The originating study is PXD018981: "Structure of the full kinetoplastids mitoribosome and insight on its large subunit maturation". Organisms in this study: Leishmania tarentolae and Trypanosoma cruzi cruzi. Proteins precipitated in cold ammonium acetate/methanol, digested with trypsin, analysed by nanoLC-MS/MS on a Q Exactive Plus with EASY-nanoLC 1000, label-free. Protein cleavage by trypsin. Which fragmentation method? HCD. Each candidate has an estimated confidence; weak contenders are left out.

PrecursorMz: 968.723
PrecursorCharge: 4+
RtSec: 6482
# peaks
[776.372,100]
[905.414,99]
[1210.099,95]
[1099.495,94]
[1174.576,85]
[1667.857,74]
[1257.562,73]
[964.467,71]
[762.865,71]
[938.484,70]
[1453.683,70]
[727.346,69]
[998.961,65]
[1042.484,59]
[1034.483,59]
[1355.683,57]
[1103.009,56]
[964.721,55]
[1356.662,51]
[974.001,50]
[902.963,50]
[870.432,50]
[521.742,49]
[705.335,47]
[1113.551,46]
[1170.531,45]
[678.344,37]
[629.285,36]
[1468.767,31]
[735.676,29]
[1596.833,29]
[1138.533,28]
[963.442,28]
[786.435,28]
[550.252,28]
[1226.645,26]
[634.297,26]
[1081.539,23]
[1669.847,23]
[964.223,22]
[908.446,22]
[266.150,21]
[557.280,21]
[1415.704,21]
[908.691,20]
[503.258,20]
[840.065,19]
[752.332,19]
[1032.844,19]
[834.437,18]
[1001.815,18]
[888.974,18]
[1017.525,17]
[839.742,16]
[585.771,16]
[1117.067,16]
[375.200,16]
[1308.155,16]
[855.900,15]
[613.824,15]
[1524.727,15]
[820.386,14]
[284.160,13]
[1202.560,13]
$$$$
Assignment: LEAIRDGDTAALELQAHAASQADAPVSAGHEAAMQAER
ID confidence: 0.99
Other contenders: none in contention
PTMs: none
Formula: C160H259N51O59S
Theoretical neutral mass: 3870.8555 Da
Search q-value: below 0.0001
Source protein: Kinteoplast poly(A) polymerase complex 1 subunit (LtaPh_3228700, A0A640KPE5)
Organism: Leishmania tarentolae
Observed mass: 3870.863 Da
Peaks accounted for:
266.150: internal PVS-18
284.160: internal PVS
375.200: y3
503.258: y4
521.742: y9(2+)
550.252: y10(2+)
557.280: b11(2+)
585.771: y11(2+)
613.824: b12(2+)
629.285: y12(2+)
634.297: y5
678.344: b13(2+)
705.335: y6
727.346: y14(2+)
735.676: y22(3+)
762.865: y15(2+)
776.372: y7
820.386: y16(2+)
834.437: b16(2+)
839.742: y25(3+)
855.900: y17(2+)
870.432: b8
902.963: b17(2+)
905.414: y8
938.484: b18(2+)
963.442: y19(2+)
964.223: precursor-18(4+)
964.467: precursor-17(4+)
964.721: precursor-17(4+) isotope
974.001: b19(2+)
998.961: y20(2+)
1017.525: b20(2+)
1032.844: b31(3+)
1034.483: y21(2+)
1042.484: y9
1081.539: b21(2+)
1099.495: y10
1103.009: y22(2+)
1113.551: b11
1117.067: b22(2+)
1138.533: y23(2+)
1170.531: y11
1174.576: b23(2+)
1202.560: y24(2+)
1210.099: b24(2+)
1226.645: b12
1257.562: y12
1308.155: b26(2+)
1355.683: b13
1415.704: b29(2+)
1453.683: y14
1468.767: b14
1524.727: y15
1596.833: b15
1667.857: b16